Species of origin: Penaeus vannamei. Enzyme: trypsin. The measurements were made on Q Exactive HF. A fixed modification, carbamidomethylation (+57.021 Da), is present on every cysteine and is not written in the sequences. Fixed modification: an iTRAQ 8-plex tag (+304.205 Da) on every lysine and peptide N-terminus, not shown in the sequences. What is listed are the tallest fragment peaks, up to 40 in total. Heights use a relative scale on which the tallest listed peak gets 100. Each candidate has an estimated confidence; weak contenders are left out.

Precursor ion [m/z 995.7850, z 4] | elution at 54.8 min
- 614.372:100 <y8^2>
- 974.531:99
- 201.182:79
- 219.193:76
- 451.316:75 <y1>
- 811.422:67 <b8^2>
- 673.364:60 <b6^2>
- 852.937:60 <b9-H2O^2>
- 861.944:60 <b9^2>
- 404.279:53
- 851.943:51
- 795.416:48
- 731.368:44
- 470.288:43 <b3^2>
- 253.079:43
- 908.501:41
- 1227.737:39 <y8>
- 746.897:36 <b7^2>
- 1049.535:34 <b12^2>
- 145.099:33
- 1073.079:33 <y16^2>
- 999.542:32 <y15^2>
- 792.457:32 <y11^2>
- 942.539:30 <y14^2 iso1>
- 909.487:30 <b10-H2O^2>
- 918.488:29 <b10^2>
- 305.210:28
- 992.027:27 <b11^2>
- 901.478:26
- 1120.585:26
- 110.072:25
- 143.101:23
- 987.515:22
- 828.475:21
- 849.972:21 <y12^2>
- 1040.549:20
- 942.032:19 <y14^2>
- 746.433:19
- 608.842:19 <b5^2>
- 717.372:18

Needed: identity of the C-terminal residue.
Lysine [K].

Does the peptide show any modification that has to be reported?
Modifications to report: none.

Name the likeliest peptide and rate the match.
KSDNYEFETLFDALDNIEPPTRPLDK, probability 99%

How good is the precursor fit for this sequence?
The calculated m/z comes out at 995.7818, for an error of +3.2 ppm.